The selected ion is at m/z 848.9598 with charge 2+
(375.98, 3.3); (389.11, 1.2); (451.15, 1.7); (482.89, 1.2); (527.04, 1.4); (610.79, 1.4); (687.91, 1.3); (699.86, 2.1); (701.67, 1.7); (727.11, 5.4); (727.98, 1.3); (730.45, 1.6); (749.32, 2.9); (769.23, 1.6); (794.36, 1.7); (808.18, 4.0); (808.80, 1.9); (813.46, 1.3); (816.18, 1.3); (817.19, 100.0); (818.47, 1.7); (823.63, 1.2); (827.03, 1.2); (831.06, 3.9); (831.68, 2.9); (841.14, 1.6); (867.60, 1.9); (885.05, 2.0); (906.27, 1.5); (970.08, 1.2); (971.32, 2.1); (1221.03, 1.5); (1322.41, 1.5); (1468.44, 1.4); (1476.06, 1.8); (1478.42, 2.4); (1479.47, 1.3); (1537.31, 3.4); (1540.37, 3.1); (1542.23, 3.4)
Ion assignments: 375.98: b1 +(tmtpro)-A
Possible peptides:
1. (tmtpro)-ATHINEEM(ox)K(tmtpro) (very likely)
Modifications: a TMTpro tag on the N-terminus, oxidation on M8 and a TMTpro tag on K9
Theoretical neutral mass: 1695.9111 Da
Precursor error: -3.6 ppm
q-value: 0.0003

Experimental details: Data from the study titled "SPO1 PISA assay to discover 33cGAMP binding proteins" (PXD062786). Sample species: Bacillus phage SPO1. Sample details: material: phage-infected cell lysate; extract: soluble protein after heat treatment (PISA); multiplexed conditions: buffer control, 3′3′-cGAMP 200 µM, 3′3′-cGG 200 µM; heat gradient 48–58 °C. Digest: trypsin. Instrument: Orbitrap Eclipse, CID. Expect fragment mass errors of up to 0.5 m/z.